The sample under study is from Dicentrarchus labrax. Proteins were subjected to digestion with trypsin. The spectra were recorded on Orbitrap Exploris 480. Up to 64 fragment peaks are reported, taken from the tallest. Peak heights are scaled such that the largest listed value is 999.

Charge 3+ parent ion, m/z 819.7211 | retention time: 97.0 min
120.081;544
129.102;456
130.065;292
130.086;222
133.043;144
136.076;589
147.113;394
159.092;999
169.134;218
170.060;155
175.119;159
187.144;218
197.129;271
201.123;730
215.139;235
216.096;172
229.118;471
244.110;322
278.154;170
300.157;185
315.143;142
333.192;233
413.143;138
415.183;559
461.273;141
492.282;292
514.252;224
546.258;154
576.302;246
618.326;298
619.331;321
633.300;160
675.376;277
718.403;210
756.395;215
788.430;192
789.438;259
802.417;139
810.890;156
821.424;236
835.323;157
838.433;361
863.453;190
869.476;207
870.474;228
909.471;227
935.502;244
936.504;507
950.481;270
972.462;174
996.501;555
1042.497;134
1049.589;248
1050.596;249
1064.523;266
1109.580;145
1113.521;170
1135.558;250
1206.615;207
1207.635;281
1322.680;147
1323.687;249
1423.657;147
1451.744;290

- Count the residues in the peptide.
  It contains 22 residues.

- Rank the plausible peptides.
  1. DIADVPVYGEC[+57.0215]EISAYVDSQVK, confident, 99%

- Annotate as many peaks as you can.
  y1 (147.113) | y4 (461.273) | y5 (576.302) | y6 (675.376) | y7 (838.433) | y8 (909.471) | y9 (996.501) | y10 (1109.580) | y17++ (972.462) | b2 (229.118) | b3 (300.157) | b4 (415.183) | b5 (514.252) | y1-H2O (129.102) | y1-NH3 (130.086) | a2 (201.123) | internal PVYGE (546.258) | imm C(cam) (133.043) | imm Y (136.076)
Likely also present: ITGC[+57.0215]AANSGMNIAVMK (2+), giving b2 (215.139) | y2 (278.154) | y8 (863.453) | y9 (950.481) | y10 (1064.523) | y11 (1135.558) | y14 (1423.657)